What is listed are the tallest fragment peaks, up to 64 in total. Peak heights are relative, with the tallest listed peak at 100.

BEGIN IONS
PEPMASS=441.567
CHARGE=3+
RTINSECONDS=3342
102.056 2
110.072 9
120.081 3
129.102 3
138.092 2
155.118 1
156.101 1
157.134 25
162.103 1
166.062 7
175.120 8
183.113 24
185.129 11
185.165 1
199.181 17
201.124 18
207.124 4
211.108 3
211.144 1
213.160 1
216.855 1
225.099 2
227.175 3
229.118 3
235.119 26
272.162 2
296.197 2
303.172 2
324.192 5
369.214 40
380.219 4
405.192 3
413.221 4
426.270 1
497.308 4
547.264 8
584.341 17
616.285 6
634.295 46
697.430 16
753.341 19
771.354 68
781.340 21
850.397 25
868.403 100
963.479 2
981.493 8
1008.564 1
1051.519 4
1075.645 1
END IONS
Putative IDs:
1. EVIIPHSGWER, 99%
Formula: C60H91N17O17
Calculated mass: 1321.6779 Da
Explained intensity: 66%
Cleavages seen: 7 of 10
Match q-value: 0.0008
Source protein: Catenin delta-1 (CTNND1, O60716)
Protein's organism: Homo sapiens
Observed mass: 1321.679 Da
Residues whose order the peaks leave open: E1-V2, G8-E10
Annotated peaks:
| m/z | ion |
|---|---|
| 102.056 | a1 |
| 110.072 | immonium H |
| 175.120 | y1 |
| 185.165 | internal VI-CO |
| 199.181 | internal II-CO |
| 201.124 | a2 |
| 207.124 | internal PH-CO |
| 211.108 | b2-H2O |
| 211.144 | internal IP |
| 213.160 | internal VI |
| 225.099 | internal HS |
| 227.175 | internal II |
| 229.118 | b2 |
| 235.119 | internal PH |
| 324.192 | b3-H2O |
| 547.264 | y4 |
| 616.285 | y5-H2O |
| 634.295 | y5 |
| 753.341 | y6-H2O |
| 771.354 | y6 |
| 850.397 | y7-H2O |
| 868.403 | y7 |
| 963.479 | y8-H2O |
| 981.493 | y8 |

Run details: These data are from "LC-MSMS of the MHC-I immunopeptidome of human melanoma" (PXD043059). Organism: Homo sapiens. Conditions of this sample: extract: MHC class I immunoprecipitated peptides. The peptides went into the measurement without being digested by a protease. What were the spectra measured on? orbitrap.